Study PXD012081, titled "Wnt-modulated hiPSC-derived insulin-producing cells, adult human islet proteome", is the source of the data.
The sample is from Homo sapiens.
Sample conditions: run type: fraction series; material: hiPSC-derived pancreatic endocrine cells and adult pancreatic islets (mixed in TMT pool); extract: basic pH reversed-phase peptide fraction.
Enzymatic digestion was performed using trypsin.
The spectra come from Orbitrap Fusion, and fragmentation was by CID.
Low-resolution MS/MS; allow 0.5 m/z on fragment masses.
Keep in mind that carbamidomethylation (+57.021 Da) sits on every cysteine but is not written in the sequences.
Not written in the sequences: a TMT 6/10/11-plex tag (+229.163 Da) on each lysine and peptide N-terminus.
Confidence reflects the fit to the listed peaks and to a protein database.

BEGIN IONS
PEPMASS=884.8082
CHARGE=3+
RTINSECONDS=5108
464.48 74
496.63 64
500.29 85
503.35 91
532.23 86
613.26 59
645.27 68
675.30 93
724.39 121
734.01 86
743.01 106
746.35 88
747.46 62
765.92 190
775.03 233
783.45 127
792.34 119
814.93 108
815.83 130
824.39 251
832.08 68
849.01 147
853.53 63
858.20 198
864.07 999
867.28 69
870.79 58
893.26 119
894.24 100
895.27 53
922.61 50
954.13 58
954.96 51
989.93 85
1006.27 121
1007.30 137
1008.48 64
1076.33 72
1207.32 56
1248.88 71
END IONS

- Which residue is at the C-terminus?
  R = arginine.

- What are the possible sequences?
  KM[Oxidation]QEAPESATVIFAGDTNLR (99%)

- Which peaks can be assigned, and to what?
  503.35 [y4], 675.30 [y6], 746.35 [y7], 893.26 [y8], 1006.27 [y9], 532.23 [b5++], 824.39 [b11++], 954.13 [b13++], 989.93 [b14++], 814.93 [b11-H2O++]

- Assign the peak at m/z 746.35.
  m/z 746.35 is identified as y7, representing the last 7 residues (AGDTNLR), charge 1+.